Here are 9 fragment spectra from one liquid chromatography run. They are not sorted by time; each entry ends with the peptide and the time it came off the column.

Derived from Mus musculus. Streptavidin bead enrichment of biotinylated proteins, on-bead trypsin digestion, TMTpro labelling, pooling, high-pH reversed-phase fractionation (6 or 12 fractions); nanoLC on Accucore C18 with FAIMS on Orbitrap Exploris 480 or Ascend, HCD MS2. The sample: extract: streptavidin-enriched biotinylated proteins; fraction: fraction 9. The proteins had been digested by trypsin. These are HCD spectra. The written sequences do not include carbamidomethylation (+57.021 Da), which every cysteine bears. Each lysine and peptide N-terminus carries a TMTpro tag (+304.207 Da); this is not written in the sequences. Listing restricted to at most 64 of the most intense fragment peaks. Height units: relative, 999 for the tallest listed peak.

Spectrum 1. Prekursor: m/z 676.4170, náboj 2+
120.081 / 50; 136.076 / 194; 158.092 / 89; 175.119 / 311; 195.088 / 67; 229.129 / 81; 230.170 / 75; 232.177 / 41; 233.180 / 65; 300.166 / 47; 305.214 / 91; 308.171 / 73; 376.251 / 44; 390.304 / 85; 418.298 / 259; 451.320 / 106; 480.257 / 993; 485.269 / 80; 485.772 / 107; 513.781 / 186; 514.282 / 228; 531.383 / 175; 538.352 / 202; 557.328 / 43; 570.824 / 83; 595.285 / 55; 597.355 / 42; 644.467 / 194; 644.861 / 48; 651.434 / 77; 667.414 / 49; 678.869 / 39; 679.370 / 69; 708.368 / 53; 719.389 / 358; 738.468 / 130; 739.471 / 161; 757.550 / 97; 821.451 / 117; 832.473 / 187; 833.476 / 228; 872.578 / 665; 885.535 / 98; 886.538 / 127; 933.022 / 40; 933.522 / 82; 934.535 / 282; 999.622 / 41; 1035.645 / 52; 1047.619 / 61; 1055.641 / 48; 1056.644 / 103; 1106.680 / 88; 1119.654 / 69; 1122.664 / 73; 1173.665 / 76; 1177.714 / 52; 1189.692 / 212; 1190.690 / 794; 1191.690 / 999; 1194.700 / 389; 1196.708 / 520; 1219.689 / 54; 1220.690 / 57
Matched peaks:
480.26,y4
872.58,b5
175.12,y1
934.54,y8
418.30,b1
136.08,imm. Y
644.47,b3
531.38,b2
821.45,y7
757.55,b4
305.21,tag ion
158.09,y1-NH3
1106.68,b7
390.30,a1
229.13,y2-NH3
595.29,y5
708.37,y6
1177.71,b8
1035.65,b6
667.41,p-H2O++
300.17,y3-NH3
Peptide matches:
#1 LLLIDYAAR (99%)
Recorded at 74.4 min

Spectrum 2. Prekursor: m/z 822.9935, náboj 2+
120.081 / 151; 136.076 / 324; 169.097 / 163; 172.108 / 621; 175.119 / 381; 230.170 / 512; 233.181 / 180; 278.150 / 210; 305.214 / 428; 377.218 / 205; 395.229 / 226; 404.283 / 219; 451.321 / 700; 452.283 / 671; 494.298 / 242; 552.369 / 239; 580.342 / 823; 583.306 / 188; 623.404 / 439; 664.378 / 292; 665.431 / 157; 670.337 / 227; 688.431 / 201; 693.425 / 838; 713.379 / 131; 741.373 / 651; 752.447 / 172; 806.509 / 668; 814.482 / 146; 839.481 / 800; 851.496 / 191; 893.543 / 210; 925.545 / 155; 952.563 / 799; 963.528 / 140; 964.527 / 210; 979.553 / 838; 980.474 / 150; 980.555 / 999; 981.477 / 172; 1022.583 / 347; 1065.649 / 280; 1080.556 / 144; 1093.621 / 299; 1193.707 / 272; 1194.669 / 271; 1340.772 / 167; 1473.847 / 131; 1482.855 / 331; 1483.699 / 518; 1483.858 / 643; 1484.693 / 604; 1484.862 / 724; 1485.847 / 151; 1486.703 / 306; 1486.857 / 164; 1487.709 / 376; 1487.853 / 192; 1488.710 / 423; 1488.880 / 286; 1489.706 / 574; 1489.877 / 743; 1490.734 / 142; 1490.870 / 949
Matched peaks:
693.43,b3
580.34,b2
839.48,y5
952.56,y6
451.32,y1
452.28,b1
806.51,b4
623.40,y3
305.21,tag ion
1022.58,b6
1093.62,b7
1065.65,y7
1193.71,y8
1194.67,b8
552.37,y2
893.54,b5
752.45,y4
665.43,a3
120.08,imm. F
814.48,p-NH3++
Peptide matches:
#1 FQIISEATK (99%)
Recorded at 67.6 min

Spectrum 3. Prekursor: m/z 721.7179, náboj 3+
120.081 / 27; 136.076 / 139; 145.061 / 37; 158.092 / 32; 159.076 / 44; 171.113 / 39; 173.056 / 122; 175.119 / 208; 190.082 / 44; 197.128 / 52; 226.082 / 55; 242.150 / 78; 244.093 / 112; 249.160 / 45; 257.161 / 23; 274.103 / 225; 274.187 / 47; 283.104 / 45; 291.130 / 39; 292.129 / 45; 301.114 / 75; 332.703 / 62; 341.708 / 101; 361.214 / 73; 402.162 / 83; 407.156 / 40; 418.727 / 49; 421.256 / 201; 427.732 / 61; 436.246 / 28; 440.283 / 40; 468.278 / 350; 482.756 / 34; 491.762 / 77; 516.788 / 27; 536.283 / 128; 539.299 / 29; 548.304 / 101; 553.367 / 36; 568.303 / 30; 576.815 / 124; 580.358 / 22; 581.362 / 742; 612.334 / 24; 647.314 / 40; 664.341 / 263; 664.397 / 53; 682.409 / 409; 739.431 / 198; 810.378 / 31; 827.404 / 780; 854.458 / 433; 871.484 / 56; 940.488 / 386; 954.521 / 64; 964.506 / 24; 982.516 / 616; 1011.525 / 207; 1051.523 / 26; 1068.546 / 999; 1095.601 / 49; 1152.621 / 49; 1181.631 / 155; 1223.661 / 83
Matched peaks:
1068.55,y9
827.40,y6
581.36,b2
982.52,b6
854.46,b5
682.41,b3
940.49,y7
468.28,b1
664.34,y5
274.10,internal TGD
175.12,y1
1011.53,y8
421.26,y3
739.43,b4
1181.63,y10
136.08,imm. Y
536.28,y4
173.06,internal GD
244.09,internal DQ
402.16,internal TGDQ
1223.66,b9
242.15,internal QL
301.11,internal GDQ
954.52,a6
664.40,b3-H2O
1152.62,b8
1095.60,b7
274.19,y2
292.13,internal YQ
159.08,internal TG
407.16,internal YQD
647.31,y5-NH3
440.28,a1
171.11,internal LG
145.06,internal GD-CO
553.37,a2
158.09,y1-NH3
810.38,y6-NH3
120.08,imm. F
1051.52,y9-NH3
964.51,b6-H2O
257.16,y2-NH3
Peptide matches:
#1 YITGDQLGALYQDFVR (99%)
Recorded at 80.7 min

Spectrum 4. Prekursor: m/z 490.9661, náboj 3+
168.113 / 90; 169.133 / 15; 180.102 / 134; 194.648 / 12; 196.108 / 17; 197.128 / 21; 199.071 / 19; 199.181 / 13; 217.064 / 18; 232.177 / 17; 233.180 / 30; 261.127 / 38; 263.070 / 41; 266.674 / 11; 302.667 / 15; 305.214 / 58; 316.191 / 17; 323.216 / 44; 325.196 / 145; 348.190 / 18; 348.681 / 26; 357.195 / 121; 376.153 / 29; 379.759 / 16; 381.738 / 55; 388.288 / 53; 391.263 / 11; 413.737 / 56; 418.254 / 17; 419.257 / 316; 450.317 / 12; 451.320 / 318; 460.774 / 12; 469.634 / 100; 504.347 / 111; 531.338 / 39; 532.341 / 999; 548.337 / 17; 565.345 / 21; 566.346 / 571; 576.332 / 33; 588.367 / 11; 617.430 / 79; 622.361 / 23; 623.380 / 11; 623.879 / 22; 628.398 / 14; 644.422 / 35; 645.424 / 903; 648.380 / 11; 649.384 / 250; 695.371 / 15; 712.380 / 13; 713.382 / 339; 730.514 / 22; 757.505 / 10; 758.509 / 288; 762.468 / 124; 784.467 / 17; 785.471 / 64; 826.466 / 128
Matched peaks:
532.34,b2
645.42,b3
566.35,y2
713.38,y3
451.32,y1
419.26,b1
758.51,b4
649.38,y3-CH4SO
325.20,y3-CH4SO++
826.47,y4
762.47,y4-CH4SO
357.20,y3++
504.35,a2
469.63,p-CH4SO+++
617.43,a3
305.21,tag ion
413.74,y4++
381.74,y4-CH4SO++
263.07,internal M[+15.9949]D
261.13,internal LM[+15.9949]
376.15,internal LM[+15.9949]D
348.68,y3-NH3++
730.51,a4
348.19,y3-H2O++
548.34,y2-H2O
695.37,y3-H2O
628.40,b3-NH3
391.26,a1
Peptide matches:
#1 NLLLM[+15.9949]DK (99%)
Recorded at 56.8 min

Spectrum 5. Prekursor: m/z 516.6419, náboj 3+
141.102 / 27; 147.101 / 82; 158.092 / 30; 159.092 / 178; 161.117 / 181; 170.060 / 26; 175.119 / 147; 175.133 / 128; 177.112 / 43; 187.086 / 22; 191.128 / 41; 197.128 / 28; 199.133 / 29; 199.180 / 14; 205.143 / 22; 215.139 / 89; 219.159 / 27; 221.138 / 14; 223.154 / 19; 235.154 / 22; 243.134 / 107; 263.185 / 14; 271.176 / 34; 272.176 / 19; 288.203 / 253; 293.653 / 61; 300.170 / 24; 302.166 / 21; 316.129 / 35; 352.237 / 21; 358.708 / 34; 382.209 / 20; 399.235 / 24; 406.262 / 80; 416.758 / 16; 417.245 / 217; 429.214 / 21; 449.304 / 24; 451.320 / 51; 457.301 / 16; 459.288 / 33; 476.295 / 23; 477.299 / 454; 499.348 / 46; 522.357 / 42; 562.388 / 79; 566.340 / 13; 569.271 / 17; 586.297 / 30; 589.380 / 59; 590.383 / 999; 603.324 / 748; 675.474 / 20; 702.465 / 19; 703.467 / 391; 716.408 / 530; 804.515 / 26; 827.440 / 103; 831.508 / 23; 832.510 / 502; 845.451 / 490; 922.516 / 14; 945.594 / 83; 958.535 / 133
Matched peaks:
590.38,b3
603.32,y4
716.41,y5
832.51,b5
845.45,y6
477.30,b2
703.47,b4
288.20,y2
417.25,y3
159.09,imm. W
175.12,y1
958.54,y7
243.13,internal LE
827.44,y6-H2O
215.14,internal LE-CO
945.59,b6
406.26,b1
562.39,a3
293.65,y4-NH3++
316.13,internal WE
271.18,y2-NH3
358.71,y5++
459.29,b2-H2O
586.30,y4-NH3
158.09,y1-NH3
804.52,a5
449.30,a2
399.24,y3-H2O
300.17,internal LW
302.17,y4++
429.21,internal ELW
675.47,a4
272.18,internal LW-CO
Peptide matches:
#1 TALLELWELR (99%)
Recorded at 82.1 min

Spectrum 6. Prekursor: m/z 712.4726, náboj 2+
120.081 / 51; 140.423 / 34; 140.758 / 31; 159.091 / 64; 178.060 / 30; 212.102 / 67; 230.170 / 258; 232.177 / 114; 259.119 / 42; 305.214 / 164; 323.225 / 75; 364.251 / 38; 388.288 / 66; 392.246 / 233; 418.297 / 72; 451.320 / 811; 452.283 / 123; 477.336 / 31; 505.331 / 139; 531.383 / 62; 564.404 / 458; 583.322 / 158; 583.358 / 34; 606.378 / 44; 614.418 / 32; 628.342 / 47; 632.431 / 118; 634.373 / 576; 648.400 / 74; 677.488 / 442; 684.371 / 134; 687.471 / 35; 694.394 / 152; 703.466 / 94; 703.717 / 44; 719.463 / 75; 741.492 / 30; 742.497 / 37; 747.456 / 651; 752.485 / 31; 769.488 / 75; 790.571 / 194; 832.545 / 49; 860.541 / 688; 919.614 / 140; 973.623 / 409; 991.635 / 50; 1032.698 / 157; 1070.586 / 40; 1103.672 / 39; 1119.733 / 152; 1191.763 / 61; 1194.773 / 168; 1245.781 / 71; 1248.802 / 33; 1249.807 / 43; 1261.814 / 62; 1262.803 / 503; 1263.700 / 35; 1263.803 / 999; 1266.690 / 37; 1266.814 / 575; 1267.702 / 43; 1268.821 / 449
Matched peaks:
451.32,y1
860.54,b5
747.46,b4
634.37,b3
564.40,y2
677.49,y3
973.62,b6
392.25,b1
790.57,y4
305.21,tag ion
1032.70,y6
919.61,y5
505.33,b2
703.47,p-H2O++
719.46,a4
832.55,a5
606.38,a3
364.25,a1
477.34,a2
Peptide matches:
#1 SLEILLK (98%)
Recorded at 74.0 min

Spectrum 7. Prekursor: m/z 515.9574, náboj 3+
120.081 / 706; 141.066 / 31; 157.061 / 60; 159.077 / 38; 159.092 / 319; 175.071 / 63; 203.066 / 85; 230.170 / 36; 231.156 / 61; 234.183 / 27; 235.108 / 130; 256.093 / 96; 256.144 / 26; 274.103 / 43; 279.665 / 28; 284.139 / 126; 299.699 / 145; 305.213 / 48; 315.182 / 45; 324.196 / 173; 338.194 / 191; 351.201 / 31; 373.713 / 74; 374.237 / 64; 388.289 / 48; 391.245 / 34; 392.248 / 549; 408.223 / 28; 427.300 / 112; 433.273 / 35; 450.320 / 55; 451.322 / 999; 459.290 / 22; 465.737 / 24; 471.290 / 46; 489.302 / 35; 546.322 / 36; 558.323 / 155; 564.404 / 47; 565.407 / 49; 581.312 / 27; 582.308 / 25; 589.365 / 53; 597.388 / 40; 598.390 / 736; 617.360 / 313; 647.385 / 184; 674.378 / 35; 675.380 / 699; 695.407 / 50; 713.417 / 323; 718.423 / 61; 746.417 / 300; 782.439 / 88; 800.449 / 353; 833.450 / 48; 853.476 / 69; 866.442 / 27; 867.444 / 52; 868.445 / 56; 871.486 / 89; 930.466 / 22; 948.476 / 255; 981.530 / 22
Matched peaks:
451.32,y1
598.39,y2
120.08,imm. F
675.38,b3
392.25,b1
800.45,y4
713.42,y3
159.09,imm. W
746.42,b4
948.48,b6
647.39,a3
299.70,y2++
284.14,internal PW
256.09,internal ASD-H2O
871.49,y5
782.44,y4-H2O
203.07,internal SD
853.48,y5-H2O
175.07,internal SD-CO
718.42,a4
695.41,y3-H2O
833.45,b5
305.21,tag ion
471.29,b2-H2O
274.10,internal ASD
159.08,internal AS
489.30,b2
141.07,internal AS-H2O
256.14,internal PW-CO
930.47,b6-H2O
Peptide matches:
#1 SPWASDFK (99%)
Recorded at 59.2 min

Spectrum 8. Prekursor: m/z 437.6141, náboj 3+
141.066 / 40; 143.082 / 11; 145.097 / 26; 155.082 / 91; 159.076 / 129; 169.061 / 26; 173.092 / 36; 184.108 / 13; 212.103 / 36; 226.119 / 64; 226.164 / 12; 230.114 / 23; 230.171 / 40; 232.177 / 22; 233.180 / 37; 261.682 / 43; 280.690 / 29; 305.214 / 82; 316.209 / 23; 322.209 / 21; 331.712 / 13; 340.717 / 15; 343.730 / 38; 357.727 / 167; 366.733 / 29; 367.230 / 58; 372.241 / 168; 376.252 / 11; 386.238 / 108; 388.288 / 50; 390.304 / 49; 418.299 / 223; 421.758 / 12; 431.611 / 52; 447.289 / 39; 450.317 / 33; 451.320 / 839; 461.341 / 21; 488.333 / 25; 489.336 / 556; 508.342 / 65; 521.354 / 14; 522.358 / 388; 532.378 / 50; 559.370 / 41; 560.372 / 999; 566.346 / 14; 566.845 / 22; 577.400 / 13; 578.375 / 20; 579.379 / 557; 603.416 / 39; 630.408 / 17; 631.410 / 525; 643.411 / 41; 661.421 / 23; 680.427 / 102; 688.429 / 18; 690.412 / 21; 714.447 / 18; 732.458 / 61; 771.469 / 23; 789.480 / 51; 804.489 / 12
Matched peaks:
560.37,b3
451.32,y1
579.38,y3
489.34,b2
631.41,b4
522.36,y2
418.30,b1
159.08,internal TG
680.43,y4
155.08,internal AT-H2O
305.21,tag ion
732.46,b5
367.23,y5-H2O++
431.61,p-H2O+++
789.48,b6
532.38,a3
390.30,a1
261.68,y2++
141.07,internal TG-H2O
603.42,a4
173.09,internal AT
212.10,internal ATG-H2O
145.10,internal AT-CO
230.11,internal ATG
771.47,b6-H2O
461.34,a2
714.45,b5-H2O
340.72,y4++
331.71,y4-H2O++
226.16,y1++
804.49,y6-H2O
143.08,internal AA
Peptide matches:
#1 LAAATGAK (99%)
Recorded at 32.8 min

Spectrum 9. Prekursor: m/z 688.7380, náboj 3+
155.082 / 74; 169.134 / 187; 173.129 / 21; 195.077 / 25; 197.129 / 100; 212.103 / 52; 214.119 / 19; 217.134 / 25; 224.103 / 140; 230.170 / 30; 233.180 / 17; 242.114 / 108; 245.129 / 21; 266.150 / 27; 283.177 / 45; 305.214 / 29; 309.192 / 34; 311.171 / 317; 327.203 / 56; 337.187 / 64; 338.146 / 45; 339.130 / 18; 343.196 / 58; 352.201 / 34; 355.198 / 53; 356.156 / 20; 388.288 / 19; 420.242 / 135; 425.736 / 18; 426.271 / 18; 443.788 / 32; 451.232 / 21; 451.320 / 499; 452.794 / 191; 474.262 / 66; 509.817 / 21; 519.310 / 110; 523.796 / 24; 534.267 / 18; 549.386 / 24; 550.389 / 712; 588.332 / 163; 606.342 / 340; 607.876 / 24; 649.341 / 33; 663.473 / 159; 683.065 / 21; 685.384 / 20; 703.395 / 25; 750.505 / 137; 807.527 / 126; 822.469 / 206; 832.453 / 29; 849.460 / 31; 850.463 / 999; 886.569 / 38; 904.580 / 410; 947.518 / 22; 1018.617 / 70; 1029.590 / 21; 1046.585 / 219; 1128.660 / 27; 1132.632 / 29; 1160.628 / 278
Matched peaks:
850.46,b5
550.39,y2
451.32,y1
904.58,y6
606.34,b3
311.17,internal PVN
1160.63,b8
1046.59,b7
822.47,a5
452.79,y6++
169.13,internal PV-CO
588.33,b3-H2O
663.47,y3
224.10,internal PGS-H2O
750.51,y4
420.24,b1
807.53,y5
519.31,b2
242.11,internal PGS
197.13,internal PV
155.08,internal PG
1018.62,y7
355.20,internal PGSI
212.10,internal NP
886.57,y6-H2O
443.79,y6-H2O++
1132.63,a8
305.21,tag ion
832.45,b5-H2O
217.13,internal PF-CO
703.40,b4
607.88,y9++
947.52,b6
509.82,y7++
245.13,internal PF
683.07,p-NH3+++
685.38,b4-H2O
356.16,internal NPGS
214.12,internal VN
Peptide matches:
#1 DVSPFPVNPGSIVK (99%)
Recorded at 73.6 min